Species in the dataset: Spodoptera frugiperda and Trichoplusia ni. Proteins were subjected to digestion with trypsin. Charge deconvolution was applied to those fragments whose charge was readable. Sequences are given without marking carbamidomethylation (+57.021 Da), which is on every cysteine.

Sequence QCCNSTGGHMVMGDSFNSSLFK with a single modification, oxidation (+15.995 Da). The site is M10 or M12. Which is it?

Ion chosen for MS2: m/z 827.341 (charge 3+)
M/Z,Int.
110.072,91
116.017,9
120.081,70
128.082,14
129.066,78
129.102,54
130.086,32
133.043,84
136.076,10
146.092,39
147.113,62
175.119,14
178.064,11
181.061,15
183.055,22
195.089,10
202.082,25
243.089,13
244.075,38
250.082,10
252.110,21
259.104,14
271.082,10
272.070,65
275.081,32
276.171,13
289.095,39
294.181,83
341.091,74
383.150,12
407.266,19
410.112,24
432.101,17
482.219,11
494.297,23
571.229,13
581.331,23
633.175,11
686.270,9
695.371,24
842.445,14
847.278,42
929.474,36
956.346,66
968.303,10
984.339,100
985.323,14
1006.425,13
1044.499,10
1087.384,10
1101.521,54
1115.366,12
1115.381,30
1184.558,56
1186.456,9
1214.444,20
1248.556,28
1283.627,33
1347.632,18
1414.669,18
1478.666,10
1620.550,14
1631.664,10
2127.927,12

The residue carrying it is M12: QCCNSTGGHMVM[Oxidation]GDSFNSSLFK. The fragment evidence, y11 at 1248.556 and y12 at 1347.632, agrees with M12 but not with M10.

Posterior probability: 0.99
What each peak is: H immonium = 110.07, F immonium = 120.08, y1-H2O = 129.10, y1-NH3 = 130.09, C(cam) immonium = 133.04, y1 = 147.11, internal GH = 195.09, internal NS = 202.08, internal GGH = 252.11, b2-NH3 = 272.07, internal CN = 275.08, y2-H2O = 276.17, b2 = 289.10, y2 = 294.18, internal GGHM = 383.15, y3 = 407.27, b3-NH3 = 432.10, y4 = 494.30, y5 = 581.33, b5-NH3 = 633.18, y6 = 695.37, y7 = 842.45, b8-H2O = 847.28, y8 = 929.47, b9-H2O = 984.34, b9-NH3 = 985.32, y9 = 1044.50, y10 = 1101.52, b10-H2O = 1115.38, y11-CH4SO = 1184.56, b11-H2O = 1214.44, y11 = 1248.56, y12-CH4SO = 1283.63, y12 = 1347.63, y13-CH4SO = 1414.67, y13 = 1478.67, y20-CH4SO = 2127.93